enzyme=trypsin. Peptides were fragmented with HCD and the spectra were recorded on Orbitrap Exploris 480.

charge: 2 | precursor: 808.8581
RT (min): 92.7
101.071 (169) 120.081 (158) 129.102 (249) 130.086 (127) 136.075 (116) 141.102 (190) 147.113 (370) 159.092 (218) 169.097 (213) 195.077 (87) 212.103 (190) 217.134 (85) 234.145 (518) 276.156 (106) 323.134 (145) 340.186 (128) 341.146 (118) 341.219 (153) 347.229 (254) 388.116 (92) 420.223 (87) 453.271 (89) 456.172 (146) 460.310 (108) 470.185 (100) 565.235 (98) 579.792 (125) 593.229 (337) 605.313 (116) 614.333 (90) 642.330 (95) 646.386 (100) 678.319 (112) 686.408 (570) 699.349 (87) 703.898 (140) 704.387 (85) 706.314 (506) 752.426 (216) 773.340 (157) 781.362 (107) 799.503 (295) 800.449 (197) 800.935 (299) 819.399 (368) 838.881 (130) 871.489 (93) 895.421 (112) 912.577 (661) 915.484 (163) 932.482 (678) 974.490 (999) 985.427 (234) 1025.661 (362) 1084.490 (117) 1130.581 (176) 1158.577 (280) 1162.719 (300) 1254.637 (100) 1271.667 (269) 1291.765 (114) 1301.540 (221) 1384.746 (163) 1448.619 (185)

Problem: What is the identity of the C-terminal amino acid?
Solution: That is lysine (K).

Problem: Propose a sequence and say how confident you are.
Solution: APFGC(+57.02)VADDYTSWK [99%]

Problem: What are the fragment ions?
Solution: Imm-F (120.08); y1-H2O (129.10); y1-NH3 (130.09); Imm-Y (136.08); a2 (141.10); y1 (147.11); Imm-W (159.09); b2 (169.10); y3 (420.22); y13^2 (773.34); y6-H2O (781.36); y8 (985.43); y9 (1084.49); y11 (1301.54); y12 (1448.62)
Further peaks fit a co-eluting peptide: NPDEHIILPEIISK [z=2] - b2 (212.10); y2 (234.15); y3 (347.23); b4 (456.17); y4 (460.31); b5 (593.23); y6 (686.41); b6 (706.31); b7 (819.40); y8 (912.58); b8 (932.48); y9 (1025.66); b10 (1158.58); y10 (1162.72); b11 (1271.67); y11 (1291.77); b12 (1384.75)